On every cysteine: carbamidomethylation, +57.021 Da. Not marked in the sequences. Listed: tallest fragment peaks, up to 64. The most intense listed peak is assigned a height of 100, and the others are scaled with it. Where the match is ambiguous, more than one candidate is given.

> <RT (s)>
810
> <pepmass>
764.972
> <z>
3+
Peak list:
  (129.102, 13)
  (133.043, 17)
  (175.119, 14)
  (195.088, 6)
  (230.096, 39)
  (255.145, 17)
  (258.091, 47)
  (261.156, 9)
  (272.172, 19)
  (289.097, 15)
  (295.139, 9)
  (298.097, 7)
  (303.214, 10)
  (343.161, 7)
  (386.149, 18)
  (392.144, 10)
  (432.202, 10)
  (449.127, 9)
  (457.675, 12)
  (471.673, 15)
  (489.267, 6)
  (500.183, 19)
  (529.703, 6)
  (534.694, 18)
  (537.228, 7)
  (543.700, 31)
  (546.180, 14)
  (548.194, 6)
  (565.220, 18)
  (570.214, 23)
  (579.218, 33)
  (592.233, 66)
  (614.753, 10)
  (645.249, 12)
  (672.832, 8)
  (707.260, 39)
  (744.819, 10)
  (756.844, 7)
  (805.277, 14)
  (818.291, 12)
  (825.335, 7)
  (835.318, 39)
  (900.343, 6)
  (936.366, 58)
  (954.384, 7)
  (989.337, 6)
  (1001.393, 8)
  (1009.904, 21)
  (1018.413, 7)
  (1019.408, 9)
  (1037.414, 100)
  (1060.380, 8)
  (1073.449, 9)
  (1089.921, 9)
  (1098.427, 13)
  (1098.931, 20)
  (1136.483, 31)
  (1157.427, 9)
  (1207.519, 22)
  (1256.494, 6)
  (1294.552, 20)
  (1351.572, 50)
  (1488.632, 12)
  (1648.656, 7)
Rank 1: PCQCVCHGSAVTTQDCCPR - 0.99
PTMs: only the fixed ones; Bond coverage: 18 of 18; Protein match: Perforin-1 (PRF1, P14222); Residues: 392-410; Protein's organism: Homo sapiens; Residues the ladder does not order: none
Marked peaks: y(1) +R at 175.119 | y(2) +P at 272.172 | y(3) +C at 432.202 | y(4) +C at 592.233 | y(5) +D at 707.260 | y(6) +Q at 835.318 | y(7) +T at 936.366 | y(8) +T at 1037.414 | y(9) +V at 1136.483 | y(10) +A at 1207.519 | y(11) +S at 1294.552 | y(12) +G at 1351.572 | y(13) +H at 1488.632 | y(13) 2+ at 744.819 | y(14) +C at 1648.656 | y(16) 2+ +CV at 954.384 | y(17) 2+ +Q at 1018.413 | y(18) 2+ +C at 1098.427 | b(2) +PC at 258.091 | b(3) +Q at 386.149 | b(4) +C at 546.180 | b(5) +V at 645.249 | b(6) +C at 805.277 | b(7) 2+ +H at 471.673 | b(8) 2+ +G at 500.183 | b(9) 2+ +S at 543.700 | b(10) +A at 1157.427 | b(10) 2+ at 579.218 | b(11) +V at 1256.494 | y(2)-NH3 at 255.145 | y(6)-NH3 at 818.291 | y(8)-H2O at 1019.408 | y(17)-NH3 2+ at 1009.904 | y(18)-NH3 2+ at 1089.921 | b(9)-H2O 2+ at 534.694 | b(10)-H2O 2+ at 570.214 | a(2) at 230.096 | internal-HG at 195.088 | internal-CQ at 289.097 | internal-CH at 298.097 | internal-CQC at 449.127 | internal-CQCV at 548.194 | imm. C(cam) at 133.043 | y(18) 2+ M+1 at 1098.931

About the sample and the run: The sample analysed here came from Homo sapiens. Experimental condition: clinical group: histologically normal; time: adult; material: natural killer cells; extract: basic reversed-phase peptide fractionation; method: basic reversed-phase fractionation, LTQ Orbitrap Elite; fraction: 16. Spectra were acquired by HCD fragmentation.